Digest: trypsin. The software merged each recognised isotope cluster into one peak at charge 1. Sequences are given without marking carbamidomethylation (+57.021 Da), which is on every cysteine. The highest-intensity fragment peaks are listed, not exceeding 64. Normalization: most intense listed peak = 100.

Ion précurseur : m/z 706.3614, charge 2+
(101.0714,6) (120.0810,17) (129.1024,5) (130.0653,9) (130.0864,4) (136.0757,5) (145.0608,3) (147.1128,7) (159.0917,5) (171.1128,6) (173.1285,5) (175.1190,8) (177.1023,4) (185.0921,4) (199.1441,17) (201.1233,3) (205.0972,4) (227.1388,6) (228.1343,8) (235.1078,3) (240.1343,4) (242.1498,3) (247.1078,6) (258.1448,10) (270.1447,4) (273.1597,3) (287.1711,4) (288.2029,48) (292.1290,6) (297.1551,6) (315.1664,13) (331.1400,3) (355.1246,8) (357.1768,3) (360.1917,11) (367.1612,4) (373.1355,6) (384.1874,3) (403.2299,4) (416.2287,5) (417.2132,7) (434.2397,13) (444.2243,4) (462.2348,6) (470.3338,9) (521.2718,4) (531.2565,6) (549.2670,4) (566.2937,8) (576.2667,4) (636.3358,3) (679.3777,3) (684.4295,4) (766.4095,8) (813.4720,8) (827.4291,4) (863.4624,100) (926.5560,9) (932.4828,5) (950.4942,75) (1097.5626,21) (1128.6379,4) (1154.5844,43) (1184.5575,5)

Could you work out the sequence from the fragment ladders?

Since the precursor at m/z 706.3614 has charge 2+, its neutral mass is 1410.708 Da.

y series, C-terminal residue first, counted from water plus a proton (19.018):
y1 175.1190: +156.1012 = R
y2 288.2029: +113.0839 = L/I
y3 403.2299: +115.0270 = D
y4 566.2937: +163.0638 = Y
y5 679.3777: +113.0840 = L/I
y6 766.4095: +87.0318 = S
y7 863.4624: +97.0529 = P
y8 950.4942: +87.0318 = S
y9 1097.5626: +147.0684 = F
y10 1154.5844: +57.0218 = G
Between the last y ion and the whole peptide (MH+): 257.13 = a gap that may be A + W, or E + K, or R + T (this step gives no order)

Series: b; read from: N-terminus; start: a proton (1.007):
b2 145.0608: +144.0535 = a gap that may be G + S (this step gives no order)
b3 258.1448: +113.0840 = L/I
b4 315.1664: +57.0216 = G
b5 462.2348: +147.0684 = F
b6 549.2670: +87.0322 = S

What the steps support is [144.0535 Da]LGFSPSLYDLR; they leave the rest open. Leu and Ile weigh the same, so both are written L.

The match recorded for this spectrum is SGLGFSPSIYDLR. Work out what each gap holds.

144.0535 = SG (calculated 144.053)
Total: 1410.714 Da calculated, 1410.708 Da from the precursor.

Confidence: confident, 99%
Marked peaks: [(120.0810, "Imm-F"), (136.0757, "Imm-Y"), (145.0608, "b2"), (171.1128, "internal GL"), (173.1285, "internal SI-CO"), (175.1190, "y1"), (177.1023, "internal GF-CO"), (185.0921, "internal SP"), (201.1233, "internal SI"), (205.0972, "internal GF"), (228.1343, "internal GLG"), (235.1078, "internal FS"), (240.1343, "b3-H2O"), (258.1448, "b3"), (287.1711, "a4"), (288.2029, "y2"), (292.1290, "internal GFS"), (297.1551, "b4-H2O"), (315.1664, "b4"), (403.2299, "y3"), (434.2397, "a5"), (444.2243, "b5-H2O"), (462.2348, "b5"), (521.2718, "a6"), (531.2565, "b6-H2O"), (549.2670, "b6"), (566.2937, "y4"), (576.2667, "internal PSIYD"), (679.3777, "y5"), (766.4095, "y6"), (863.4624, "y7"), (932.4828, "y8-H2O"), (950.4942, "y8"), (1097.5626, "y9"), (1154.5844, "y10")]